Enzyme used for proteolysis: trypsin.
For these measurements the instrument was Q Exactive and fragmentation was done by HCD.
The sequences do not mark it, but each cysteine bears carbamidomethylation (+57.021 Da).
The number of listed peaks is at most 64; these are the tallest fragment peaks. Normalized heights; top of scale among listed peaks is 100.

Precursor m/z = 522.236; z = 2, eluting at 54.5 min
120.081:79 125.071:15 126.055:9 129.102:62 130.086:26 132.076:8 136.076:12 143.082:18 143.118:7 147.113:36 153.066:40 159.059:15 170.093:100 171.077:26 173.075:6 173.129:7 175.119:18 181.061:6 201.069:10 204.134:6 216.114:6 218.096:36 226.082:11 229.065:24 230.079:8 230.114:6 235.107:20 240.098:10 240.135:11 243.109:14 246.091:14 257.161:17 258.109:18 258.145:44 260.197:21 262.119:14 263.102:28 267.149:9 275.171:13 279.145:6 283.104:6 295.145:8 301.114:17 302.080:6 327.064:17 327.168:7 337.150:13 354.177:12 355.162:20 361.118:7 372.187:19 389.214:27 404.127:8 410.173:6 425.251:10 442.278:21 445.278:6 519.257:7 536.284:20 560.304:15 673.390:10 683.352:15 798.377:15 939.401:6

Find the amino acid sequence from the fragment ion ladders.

Precursor record: m/z 522.236 | charge 2+ | neutral mass 1042.457 Da.

The y-ion series, read from the C-terminus, with a start of 19.018 (water plus a proton):
y1 147.113: +128.095 = K
y2 275.171: +128.058 = Q
y3 389.214: +114.043 = N
y4 536.284: +147.070 = F
y5 683.352: +147.068 = F
y6 798.377: +115.025 = D
End of the y ladder to MH+: 245.09 = a gap that may be M + N (this step gives no order)

b ions: N-terminus first, starting mass one proton (1.007):
b2 246.091: +245.084 = a gap that may be M + N (this step gives no order)
b3 361.118: +115.027 = D

That gives (245.084 Da)DFFNQK; these steps do not settle the rest.

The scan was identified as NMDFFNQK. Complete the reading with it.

245.084 Da is NM, whose residues add up to 245.083.
Peptide mass: 1042.454 Da (calculated).

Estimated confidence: 0.99
Fragment matches:
mz,ion
147.113,y1
275.171,y2
389.214,y3
536.284,y4
683.352,y5
798.377,y6
246.091,b2
361.118,b3
129.102,y1-H2O
130.086,y1-NH3
257.161,y2-H2O
258.145,y2-NH3
372.187,y3-NH3
519.257,y4-NH3
229.065,b2-NH3
218.096,a2
410.173,internal DFF
120.081,F immonium